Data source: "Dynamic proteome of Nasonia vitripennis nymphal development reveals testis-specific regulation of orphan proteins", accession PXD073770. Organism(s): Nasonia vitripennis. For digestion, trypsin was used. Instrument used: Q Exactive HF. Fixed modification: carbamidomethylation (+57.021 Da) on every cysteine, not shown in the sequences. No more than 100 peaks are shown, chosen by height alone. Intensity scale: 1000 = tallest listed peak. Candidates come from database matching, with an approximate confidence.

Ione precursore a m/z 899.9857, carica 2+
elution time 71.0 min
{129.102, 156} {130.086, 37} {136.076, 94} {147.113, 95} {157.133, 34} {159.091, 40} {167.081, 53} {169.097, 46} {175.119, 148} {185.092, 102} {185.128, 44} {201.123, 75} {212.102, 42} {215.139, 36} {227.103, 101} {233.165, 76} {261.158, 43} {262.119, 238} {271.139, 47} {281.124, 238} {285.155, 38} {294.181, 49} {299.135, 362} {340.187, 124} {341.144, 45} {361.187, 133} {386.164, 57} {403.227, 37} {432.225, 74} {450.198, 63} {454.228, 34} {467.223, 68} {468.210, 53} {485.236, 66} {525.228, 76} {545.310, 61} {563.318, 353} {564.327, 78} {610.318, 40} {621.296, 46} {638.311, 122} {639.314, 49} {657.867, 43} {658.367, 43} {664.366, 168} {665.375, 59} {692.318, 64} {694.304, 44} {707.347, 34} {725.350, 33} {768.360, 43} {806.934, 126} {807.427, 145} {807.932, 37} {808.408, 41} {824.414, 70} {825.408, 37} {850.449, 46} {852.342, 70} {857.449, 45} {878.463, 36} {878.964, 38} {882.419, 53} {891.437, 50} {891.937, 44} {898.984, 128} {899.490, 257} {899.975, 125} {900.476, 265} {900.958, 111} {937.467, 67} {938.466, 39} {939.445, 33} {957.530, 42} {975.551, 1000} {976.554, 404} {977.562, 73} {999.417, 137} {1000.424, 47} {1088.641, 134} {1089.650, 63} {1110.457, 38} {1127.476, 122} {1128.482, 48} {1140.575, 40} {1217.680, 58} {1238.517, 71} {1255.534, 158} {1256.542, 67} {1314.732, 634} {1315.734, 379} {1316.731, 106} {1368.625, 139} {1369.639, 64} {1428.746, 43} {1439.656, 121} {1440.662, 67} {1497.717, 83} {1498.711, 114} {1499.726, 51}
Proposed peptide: VSPSNPELPTITPATFK
Estimated probability: 99%
Mass error: +3.1 ppm
Matched intensity: 53%
Cleavages seen: 10 of 16
Organism: Nasonia vitripennis
Order not fixed by the main ion series: P3-N5, P9-I11, P13-T15
Fragment ions: {"975.551": "y9", "1314.732": "y12", "976.554": "y9 M+1", "1315.734": "y12 M+1", "299.135": "internal-PSN", "563.318": "y5", "281.124": "internal-PSN-H2O", "664.366": "y6", "129.102": "y1-H2O", "1088.641": "y10", "806.934": "y15++", "340.187": "internal-PEL", "638.311": "internal-PSNPEL", "1316.731": "y12 M+2", "147.113": "y1", "564.327": "y5 M+1", "525.228": "internal-PSNPE", "977.562": "y9 M+2", "824.414": "b8", "467.223": "b5-H2O", "485.236": "b5", "1089.650": "y10 M+1", "545.310": "y5-H2O", "665.375": "y6 M+1", "1217.680": "y11", "468.210": "b5-NH3", "639.314": "internal-PSNPEL M+1", "294.181": "y2", "850.449": "y16++", "169.097": "b2-H2O", "341.144": "internal-NPE", "694.304": "b7-NH3", "658.367": "y12++ M+1", "657.867": "y12++", "130.086": "y1-NH3", "454.228": "internal-NPEL"}